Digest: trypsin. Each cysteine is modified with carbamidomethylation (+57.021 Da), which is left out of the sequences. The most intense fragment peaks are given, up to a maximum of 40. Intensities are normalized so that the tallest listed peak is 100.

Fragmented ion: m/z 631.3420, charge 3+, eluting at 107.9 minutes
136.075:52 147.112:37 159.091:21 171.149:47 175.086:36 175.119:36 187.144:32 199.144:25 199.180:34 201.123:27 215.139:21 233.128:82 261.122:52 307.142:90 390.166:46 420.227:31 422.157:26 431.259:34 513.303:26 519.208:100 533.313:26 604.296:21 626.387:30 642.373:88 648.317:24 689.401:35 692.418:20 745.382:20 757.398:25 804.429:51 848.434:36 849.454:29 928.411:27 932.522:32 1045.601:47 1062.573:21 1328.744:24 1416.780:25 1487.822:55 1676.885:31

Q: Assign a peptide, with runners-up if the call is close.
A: SKPYEEILKDGVLLCK
Reliability: 99%

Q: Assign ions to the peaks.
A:
- 136.08: immonium Y
- 147.11: y1
- 307.14: y2
- 390.17: int(PYE)
- 420.23: y3
- 422.16: int(YEE)
- 519.21: int(PYEE)
- 533.31: y4
- 689.40: y6
- 804.43: y7
- 932.52: y8
- 1045.60: y9
- 1416.78: y12
- 1676.89: y14

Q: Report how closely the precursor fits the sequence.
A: theoretical_mz=631.3448; error=-4.4 ppm.

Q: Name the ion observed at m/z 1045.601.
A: The peak at m/z 1045.601 is the ion y9, which here means the last 9 residues (LKDGVLLCK), charge 1+.

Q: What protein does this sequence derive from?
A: Transgelin (G4M0V2), residues 45 to 60 (shared; other genes: 1).